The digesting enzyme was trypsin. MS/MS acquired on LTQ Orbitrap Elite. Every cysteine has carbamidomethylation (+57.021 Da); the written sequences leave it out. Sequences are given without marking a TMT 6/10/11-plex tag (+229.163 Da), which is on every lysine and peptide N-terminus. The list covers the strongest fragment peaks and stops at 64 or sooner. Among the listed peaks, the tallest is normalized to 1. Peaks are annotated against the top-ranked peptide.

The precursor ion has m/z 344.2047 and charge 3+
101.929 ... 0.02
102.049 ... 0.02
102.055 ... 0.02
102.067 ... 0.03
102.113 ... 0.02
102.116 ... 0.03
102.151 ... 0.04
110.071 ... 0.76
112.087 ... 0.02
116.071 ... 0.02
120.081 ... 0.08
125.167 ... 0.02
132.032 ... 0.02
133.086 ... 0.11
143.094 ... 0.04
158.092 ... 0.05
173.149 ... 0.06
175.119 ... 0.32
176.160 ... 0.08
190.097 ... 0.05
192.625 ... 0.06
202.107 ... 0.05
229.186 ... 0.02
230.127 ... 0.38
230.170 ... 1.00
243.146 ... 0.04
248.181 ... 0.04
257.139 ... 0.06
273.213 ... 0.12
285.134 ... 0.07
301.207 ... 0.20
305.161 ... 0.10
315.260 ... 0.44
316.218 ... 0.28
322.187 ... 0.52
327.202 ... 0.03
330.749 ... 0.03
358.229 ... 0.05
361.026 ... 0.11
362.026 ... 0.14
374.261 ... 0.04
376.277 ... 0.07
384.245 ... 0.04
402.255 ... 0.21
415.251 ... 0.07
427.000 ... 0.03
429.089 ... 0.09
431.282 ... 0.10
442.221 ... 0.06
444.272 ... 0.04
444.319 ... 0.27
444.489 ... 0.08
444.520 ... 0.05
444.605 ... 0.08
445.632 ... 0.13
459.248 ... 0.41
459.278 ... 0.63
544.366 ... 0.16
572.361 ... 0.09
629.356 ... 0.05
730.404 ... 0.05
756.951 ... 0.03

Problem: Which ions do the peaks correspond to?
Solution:
* 175.119 = y1 +R
* 322.187 = y2 +F
* 459.248 = y3 +H
* 230.127 = y3(2+)
* 629.356 = y5 +GL
* 730.404 = y6 +T
* 301.207 = b1 +A
* 402.255 = b2 +T
* 459.278 = b3 +G
* 572.361 = b4 +L
* 158.092 = y1-17
* 305.161 = y2-17
* 442.221 = y3-17
* 384.245 = b2-18
* 273.213 = a1
* 374.261 = a2
* 431.282 = a3
* 544.366 = a4
* 257.139 = int(HF-28)
* 285.134 = int(HF)
* 110.071 = Imm-H
* 112.087 = Imm-R-17
* 120.081 = Imm-F
* 230.170 = tag ion

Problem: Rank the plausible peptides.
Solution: ATGLHFR, very strong, 99%

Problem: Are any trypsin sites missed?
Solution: Missed cleavages: none.

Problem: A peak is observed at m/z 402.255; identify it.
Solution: m/z: 402.255 | Ion: b2 | Description: the first 2 residues (AT), charge 1+

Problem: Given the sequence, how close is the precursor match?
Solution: 0.0 ppm, based on a calculated m/z of 344.2047.